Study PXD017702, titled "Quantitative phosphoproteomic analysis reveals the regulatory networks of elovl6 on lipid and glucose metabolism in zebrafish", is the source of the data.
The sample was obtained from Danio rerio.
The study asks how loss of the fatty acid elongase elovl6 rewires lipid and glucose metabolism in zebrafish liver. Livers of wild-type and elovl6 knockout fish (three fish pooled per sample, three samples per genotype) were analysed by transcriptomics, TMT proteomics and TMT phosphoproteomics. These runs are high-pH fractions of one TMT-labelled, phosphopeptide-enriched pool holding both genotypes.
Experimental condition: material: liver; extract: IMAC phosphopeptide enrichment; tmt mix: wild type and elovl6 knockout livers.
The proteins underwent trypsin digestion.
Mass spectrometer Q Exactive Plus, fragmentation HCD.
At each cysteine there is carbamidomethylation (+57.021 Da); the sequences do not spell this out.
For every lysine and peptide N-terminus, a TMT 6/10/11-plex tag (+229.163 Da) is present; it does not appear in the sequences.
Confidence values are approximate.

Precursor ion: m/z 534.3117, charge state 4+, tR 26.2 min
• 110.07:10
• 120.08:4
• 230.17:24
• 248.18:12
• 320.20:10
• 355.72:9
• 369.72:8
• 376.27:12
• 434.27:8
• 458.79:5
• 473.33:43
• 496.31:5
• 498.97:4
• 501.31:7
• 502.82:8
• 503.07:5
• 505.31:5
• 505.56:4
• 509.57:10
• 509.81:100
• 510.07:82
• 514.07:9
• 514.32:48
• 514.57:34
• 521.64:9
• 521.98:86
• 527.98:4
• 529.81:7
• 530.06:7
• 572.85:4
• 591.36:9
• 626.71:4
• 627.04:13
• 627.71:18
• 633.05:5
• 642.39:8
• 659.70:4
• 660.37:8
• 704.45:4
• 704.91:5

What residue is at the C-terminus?
Lysine, i.e. K.

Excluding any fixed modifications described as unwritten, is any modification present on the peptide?
Reportable modification: yes; phosphorylation on S10.

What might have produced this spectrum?
TKVEEVRPPS[Phospho]PK [confident]

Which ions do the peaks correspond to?
whole tag (230.17), y4-H3PO4^2+ (320.20), y1 (376.27), b7^3+ (434.27), b4^2+ (458.79), y2 (473.33), y7-H3PO4^2+ (496.31), b9^3+ (498.97), parent-H3PO4^4+ (509.81), parent-H3PO4^4+ isotope (510.07), parent-H2O^4+ (529.81), parent-NH3^4+ (530.06), b6^2+ (572.85), b7-NH3^2+ (642.39)